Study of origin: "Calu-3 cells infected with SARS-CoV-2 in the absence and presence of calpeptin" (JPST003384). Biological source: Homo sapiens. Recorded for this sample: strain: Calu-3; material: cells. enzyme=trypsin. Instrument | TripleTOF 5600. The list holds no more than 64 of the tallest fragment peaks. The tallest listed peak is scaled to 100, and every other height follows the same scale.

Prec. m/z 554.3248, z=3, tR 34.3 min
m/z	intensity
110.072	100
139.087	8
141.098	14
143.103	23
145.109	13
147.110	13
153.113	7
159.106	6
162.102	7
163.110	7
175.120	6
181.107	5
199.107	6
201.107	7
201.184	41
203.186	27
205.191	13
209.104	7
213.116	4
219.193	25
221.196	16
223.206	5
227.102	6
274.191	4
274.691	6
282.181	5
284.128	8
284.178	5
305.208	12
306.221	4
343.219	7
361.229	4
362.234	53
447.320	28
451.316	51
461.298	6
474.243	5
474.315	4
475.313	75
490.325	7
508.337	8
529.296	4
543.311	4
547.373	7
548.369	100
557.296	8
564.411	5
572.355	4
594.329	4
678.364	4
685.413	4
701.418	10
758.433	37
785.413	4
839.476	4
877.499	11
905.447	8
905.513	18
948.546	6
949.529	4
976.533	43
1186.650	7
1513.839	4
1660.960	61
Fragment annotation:
451.32 → y1
548.37 → y2
274.69 → y2++
343.22 → y3++
1186.65 → y8
362.23 → b1
475.31 → b2
701.42 → b4
758.43 → b5
905.51 → b6
976.53 → b7
557.30 → b8++
447.32 → a2
948.55 → a7
1660.96 → precursor
181.11 → internal AH-CO
199.11 → internal PE-CO
209.10 → internal AH
227.10 → internal PE
110.07 → Imm-H
Sequence: (+304.21)-GLPEGFAHPK(+304.21) 0.99
PTMs: an iTRAQ 8-plex tag on the N-terminus and an iTRAQ 8-plex tag on K10; Theoretical neutral mass: 1659.9558 Da; Bond coverage: 8 of 9; Species: Homo sapiens